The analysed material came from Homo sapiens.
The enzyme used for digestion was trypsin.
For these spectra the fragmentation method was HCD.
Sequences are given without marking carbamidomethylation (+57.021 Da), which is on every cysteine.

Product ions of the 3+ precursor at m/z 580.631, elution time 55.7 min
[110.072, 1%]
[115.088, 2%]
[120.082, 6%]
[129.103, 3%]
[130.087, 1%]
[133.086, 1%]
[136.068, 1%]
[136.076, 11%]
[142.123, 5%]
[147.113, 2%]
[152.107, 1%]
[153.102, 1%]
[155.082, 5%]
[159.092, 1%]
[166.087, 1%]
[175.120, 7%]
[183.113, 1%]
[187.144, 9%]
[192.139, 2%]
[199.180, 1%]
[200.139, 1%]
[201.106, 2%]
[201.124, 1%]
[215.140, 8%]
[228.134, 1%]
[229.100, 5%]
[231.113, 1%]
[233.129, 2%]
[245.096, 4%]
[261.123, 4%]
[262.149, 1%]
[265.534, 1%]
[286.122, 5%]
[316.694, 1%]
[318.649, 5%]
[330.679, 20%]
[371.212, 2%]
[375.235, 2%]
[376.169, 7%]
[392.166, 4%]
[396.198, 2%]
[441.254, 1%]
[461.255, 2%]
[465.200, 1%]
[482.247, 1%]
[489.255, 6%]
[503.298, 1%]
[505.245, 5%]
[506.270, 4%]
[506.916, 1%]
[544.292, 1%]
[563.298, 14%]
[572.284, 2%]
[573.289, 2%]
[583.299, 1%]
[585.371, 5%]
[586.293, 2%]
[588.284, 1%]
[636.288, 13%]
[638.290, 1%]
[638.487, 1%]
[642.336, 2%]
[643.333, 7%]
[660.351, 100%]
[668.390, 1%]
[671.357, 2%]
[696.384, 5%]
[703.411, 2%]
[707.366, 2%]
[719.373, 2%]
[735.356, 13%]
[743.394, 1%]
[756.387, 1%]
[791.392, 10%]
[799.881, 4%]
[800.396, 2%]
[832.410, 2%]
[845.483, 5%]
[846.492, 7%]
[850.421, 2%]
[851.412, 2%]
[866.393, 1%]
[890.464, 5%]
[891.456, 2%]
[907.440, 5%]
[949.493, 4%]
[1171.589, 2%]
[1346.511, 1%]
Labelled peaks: y(1) = 175.120, y(2) = 262.149, y(3) = 375.235, y(4) = 506.270, y(5) = 563.298, y(6) = 660.351, y(6)²⁺ = 330.679, y(7) = 791.392, y(7)²⁺ = 396.198, y(8) = 890.464, b(2) = 215.140, b(6) = 719.373, b(7) = 850.421, b(8) = 949.493, y(4)-NH3 = 489.255, y(6)-H2O = 642.336, y(6)-NH3 = 643.333, b(5)-H2O = 588.284, b(7)-H2O = 832.410, a(2) = 187.144, internal-PG = 155.082, internal-IS-H2O = 183.113, internal-MP-CO = 201.106, internal-IS = 201.124, internal-MP = 229.100, internal-PM(ox) = 245.096, internal-MPG = 286.122, internal-PM(ox)F = 392.166, internal-PM(ox)FL = 505.245, internal-PM(ox)FLM = 636.288, internal-PM(ox)FLMV = 735.356, F immonium = 120.082
Best hit: LTPM(ox)FLMVMPGMISR (0.90); LTPMFLM(ox)VMPGMISR (0.10)
Mods: oxidation on M4 | Elemental formula: C77H130N18O19S4 | Theoretical neutral mass: 1738.8642 Da | Bond coverage: 10 of 14 | Protein's organism: Homo sapiens | Neutral mass: 1738.871 Da | Stretches of unproven order: L1-T2, P3-L6